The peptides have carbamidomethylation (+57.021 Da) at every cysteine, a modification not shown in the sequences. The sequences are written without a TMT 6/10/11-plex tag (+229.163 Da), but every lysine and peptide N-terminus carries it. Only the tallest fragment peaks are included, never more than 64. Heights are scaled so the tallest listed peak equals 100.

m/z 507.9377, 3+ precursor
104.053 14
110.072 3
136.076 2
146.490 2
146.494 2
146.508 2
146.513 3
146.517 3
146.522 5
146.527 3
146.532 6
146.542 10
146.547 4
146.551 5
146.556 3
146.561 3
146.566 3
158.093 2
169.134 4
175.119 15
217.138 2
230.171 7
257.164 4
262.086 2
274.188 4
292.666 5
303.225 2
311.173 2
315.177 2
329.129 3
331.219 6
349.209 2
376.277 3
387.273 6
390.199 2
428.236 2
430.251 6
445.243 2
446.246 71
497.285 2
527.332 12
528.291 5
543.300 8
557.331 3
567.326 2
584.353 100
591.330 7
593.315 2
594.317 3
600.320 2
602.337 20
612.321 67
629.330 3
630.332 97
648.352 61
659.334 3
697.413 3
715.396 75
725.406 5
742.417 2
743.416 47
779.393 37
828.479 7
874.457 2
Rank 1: TDPSIMGGM(ox)IVR, 99%
Modified residues: oxidation on M9 | Molecular formula: C61[13C]4H113N16[15N]O20S2 | Precursor mass error: +1.2 ppm | Share of listed intensity explained: 85% | Cleavages seen: 10 of 11 | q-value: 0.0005 | Source protein: ATP synthase peripheral stalk subunit OSCP, mitochondrial (Atp5po, Q9DB20) | Protein's organism: Mus musculus | Observed mass: 1520.791 Da | Order taken from the database: G8-M9
Fragment assignments: 584.353 -> y6-64, 630.332 -> b4, 715.396 -> y7-64, 446.246 -> b2, 612.321 -> b4-18, 648.352 -> y6, 743.416 -> b5, 779.393 -> y7, 602.337 -> a4, 175.119 -> y1, 104.053 -> immonium M, 527.332 -> y5-64, 543.300 -> b3, 230.171 -> whole tag, 828.479 -> y8-64, 591.330 -> y5, 331.219 -> b1, 387.273 -> y3, 725.406 -> b5-18, 274.188 -> y2, 257.164 -> y2-17, 428.236 -> b2-18, 874.457 -> b6, 262.086 -> int(GGM(ox)), 158.093 -> y1-17, 303.225 -> a1, 390.199 -> y7(2+)

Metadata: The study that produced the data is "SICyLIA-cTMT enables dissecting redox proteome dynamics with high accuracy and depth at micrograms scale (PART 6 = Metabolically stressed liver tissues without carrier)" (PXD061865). Sample from Mus musculus. Digestion of the proteins employed trypsin. Instrument used: Orbitrap Fusion Lumos. Peaks come from MaxQuant's processed lists, in which most multiply charged fragments are given as 1+.